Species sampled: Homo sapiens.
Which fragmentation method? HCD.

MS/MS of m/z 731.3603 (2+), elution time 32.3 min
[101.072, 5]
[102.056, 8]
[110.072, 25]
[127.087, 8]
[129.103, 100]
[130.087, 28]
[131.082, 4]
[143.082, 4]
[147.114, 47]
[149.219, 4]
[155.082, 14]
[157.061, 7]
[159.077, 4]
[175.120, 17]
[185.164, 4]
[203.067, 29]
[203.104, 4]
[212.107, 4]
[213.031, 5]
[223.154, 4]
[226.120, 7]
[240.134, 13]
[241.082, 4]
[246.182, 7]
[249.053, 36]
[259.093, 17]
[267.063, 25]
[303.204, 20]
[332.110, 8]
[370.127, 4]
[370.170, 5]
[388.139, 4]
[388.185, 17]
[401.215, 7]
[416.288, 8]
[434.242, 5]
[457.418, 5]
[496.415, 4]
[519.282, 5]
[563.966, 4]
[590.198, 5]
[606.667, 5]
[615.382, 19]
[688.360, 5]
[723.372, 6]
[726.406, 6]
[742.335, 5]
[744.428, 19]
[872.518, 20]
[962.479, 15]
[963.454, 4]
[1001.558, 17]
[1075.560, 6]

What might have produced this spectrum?
SDEEEKEAQLGVK
Confidence: very strong, 99%

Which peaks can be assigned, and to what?
ion	m/z
y1	147.11
y2	246.18
y3	303.20
y4	416.29
y6	615.38
y7	744.43
y8	872.52
y9	1001.56
b2	203.07
b3	332.11
b5	590.20
y1-H2O	129.10
y1-NH3	130.09
y7-H2O	726.41
int EEE-H2O	370.13
int EEE	388.14
immonium Q	101.07
immonium E	102.06